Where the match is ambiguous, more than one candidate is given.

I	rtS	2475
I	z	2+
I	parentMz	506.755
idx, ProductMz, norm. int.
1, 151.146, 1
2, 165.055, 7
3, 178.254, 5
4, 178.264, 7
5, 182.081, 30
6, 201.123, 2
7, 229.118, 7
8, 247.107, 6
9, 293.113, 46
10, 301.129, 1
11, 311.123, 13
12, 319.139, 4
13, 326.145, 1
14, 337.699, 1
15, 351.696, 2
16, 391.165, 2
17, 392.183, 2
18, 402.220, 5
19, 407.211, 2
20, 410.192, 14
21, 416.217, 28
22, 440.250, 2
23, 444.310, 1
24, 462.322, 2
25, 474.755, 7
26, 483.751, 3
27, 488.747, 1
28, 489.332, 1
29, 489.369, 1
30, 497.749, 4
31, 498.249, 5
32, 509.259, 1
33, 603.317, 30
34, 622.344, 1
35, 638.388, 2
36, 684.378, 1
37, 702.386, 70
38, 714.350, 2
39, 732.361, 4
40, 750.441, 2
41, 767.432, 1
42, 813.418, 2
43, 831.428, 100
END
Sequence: M(ox)DKLVVEY
ID confidence: 0.99
PTMs: oxidation on M1
Matched intensity: 86%
Bond coverage: 6 of 7
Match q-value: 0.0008
Protein: Monoacylglycerol lipase ABHD2 (ABHD2, P08910)
Stretches of unproven order: M1-D2
Fragment ions: 182.081 y1, 201.123 internal VE-CO, 229.118 internal VE, 293.113 y2-H2O, 311.123 y2, 351.696 b6²⁺, 391.165 b3, 392.183 y3-H2O, 407.211 b7-H2O²⁺, 410.192 y3, 416.217 b7²⁺, 440.250 b4-CH4SO, 474.755 precursor-CH4SO²⁺, 497.749 precursor-H2O²⁺, 509.259 y4, 603.317 b5, 622.344 y5, 638.388 b6-CH4SO, 684.378 b6-H2O, 702.386 b6, 750.441 y6, 767.432 b7-CH4SO, 813.418 b7-H2O, 831.428 b7

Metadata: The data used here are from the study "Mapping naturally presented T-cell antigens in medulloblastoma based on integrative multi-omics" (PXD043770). Origin (species): Homo sapiens. Sample details: material: brain tumor tissue; clinical group: medulloblastoma; extract: HLA class I immunoprecipitation (W6/32). Digestion: none; peptides measured without protease treatment. The peptide ions were fragmented by CID; the mass spectrometer was Orbitrap Fusion Lumos.